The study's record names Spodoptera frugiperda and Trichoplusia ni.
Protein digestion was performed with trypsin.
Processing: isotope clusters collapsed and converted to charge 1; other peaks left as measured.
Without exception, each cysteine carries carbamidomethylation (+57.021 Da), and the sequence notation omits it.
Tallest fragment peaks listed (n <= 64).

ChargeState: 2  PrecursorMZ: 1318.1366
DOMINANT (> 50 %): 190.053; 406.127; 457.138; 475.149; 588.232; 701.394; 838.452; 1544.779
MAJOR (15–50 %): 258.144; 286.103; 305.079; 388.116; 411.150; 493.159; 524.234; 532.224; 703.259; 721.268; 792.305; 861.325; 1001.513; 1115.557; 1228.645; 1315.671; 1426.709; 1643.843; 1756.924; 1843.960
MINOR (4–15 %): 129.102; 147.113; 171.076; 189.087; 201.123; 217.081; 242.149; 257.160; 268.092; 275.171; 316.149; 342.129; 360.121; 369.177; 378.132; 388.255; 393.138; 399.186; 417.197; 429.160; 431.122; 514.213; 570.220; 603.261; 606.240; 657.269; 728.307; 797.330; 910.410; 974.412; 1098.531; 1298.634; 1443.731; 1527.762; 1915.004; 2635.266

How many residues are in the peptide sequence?
Residue count: 23.

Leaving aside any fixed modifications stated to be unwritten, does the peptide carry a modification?
Yes, specifically acetylation on the N-terminus and oxidation on M1.

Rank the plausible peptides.
[Acetyl]-M[Oxidation]DTSLDASLVTQSINYHGQQLQK
How sure: almost certain

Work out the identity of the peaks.
  129.102 y1-H2O
  147.113 y1
  171.076 TS-H2O internal
  189.087 TS internal
  190.053 b1
  201.123 SL internal
  217.081 DT internal
  242.149 QL internal
  257.160 y2-H2O
  258.144 y2-NH3
  275.171 y2
  305.079 b2
  316.149 SLD internal
  342.129 b3-CH4SO
  378.132 a3
  388.116 b3-H2O
  388.255 y3
  406.127 b3
  417.197 DTSL internal
  429.160 b4-CH4SO
  475.149 b4-H2O
  493.159 b4
  588.232 b5-H2O
  606.240 b5
  657.269 b6-CH4SO
  701.394 y6
  703.259 b6-H2O
  721.268 b6
  728.307 b7-CH4SO
  792.305 b7
  838.452 y7
  861.325 b8-H2O
  974.412 b9-H2O
  1001.513 y8
  1098.531 y9-NH3
  1115.557 y9
  1228.645 y10
  1298.634 y11-NH3
  1315.671 y11
  1426.709 y12-NH3
  1443.731 y12
  1527.762 y13-NH3
  1544.779 y13
  1643.843 y14
  1756.924 y15
  1843.960 y16
  1915.004 y17
  2635.266 prec